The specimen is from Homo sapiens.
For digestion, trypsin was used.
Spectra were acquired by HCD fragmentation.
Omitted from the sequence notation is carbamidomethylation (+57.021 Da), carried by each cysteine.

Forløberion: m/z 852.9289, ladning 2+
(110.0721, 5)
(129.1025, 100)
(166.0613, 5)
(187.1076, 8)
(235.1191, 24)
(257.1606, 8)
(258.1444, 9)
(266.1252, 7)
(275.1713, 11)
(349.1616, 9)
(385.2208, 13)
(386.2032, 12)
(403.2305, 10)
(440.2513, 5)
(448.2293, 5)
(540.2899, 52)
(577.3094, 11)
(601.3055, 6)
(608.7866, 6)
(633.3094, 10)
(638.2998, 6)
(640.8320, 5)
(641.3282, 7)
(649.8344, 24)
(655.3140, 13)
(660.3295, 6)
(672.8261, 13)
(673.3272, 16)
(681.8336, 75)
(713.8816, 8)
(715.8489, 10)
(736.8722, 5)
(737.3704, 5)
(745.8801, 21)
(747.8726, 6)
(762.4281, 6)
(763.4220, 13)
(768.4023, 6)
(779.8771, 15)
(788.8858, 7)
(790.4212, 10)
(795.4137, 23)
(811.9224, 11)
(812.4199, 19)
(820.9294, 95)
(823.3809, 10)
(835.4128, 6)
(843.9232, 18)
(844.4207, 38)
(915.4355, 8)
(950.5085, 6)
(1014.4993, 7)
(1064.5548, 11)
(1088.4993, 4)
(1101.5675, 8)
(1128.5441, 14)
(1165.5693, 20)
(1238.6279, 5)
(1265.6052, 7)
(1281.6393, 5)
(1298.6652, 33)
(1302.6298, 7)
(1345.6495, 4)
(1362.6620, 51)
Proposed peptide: DVKPHNVM[Oxidation]IDHQQK
Confidence: 99%
Modifications: oxidation on M8
Molecular formula: C72H117N23O23S
Precursor mass error: +1.1 ppm
Backbone bonds with an ion: 13 of 13
Precursor neutral mass: 1703.843 Da
Fragment ions: 275.1713 = y2, 403.2305 = y3, 540.2899 = y4, 655.3140 = y5, 768.4023 = y6, 915.4355 = y7, 1014.4993 = y8, 1128.5441 = y9, 1265.6052 = y10, 633.3094 = y10++, 1362.6620 = y11, 681.8336 = y11++, 745.8801 = y12++, 795.4137 = y13++, 440.2513 = b4, 577.3094 = b5, 790.4212 = b7, 1165.5693 = b10, 1302.6298 = b11, 715.8489 = b12++, 779.8771 = b13++, 129.1025 = y1-H2O, 257.1606 = y2-H2O, 258.1444 = y2-NH3, 385.2208 = y3-H2O, 386.2032 = y3-NH3, 950.5085 = y8-CH4SO, 1064.5548 = y9-CH4SO, 601.3055 = y10-CH4SO++, 1298.6652 = y11-CH4SO, 649.8344 = y11-CH4SO++, 672.8261 = y11-H2O++, 673.3272 = y11-NH3++, 713.8816 = y12-CH4SO++, 736.8722 = y12-H2O++, 737.3704 = y12-NH3++, 1101.5675 = b10-CH4SO, 1238.6279 = b11-CH4SO, 187.1076 = a2, 762.4281 = a7, 820.9294 = prec-CH4SO++, 843.9232 = prec-H2O++, 844.4207 = prec-NH3++, 235.1191 = int. PH, 266.1252 = int. HQ, 349.1616 = int. PHN, 448.2293 = int. PHNV, 110.0721 = imm H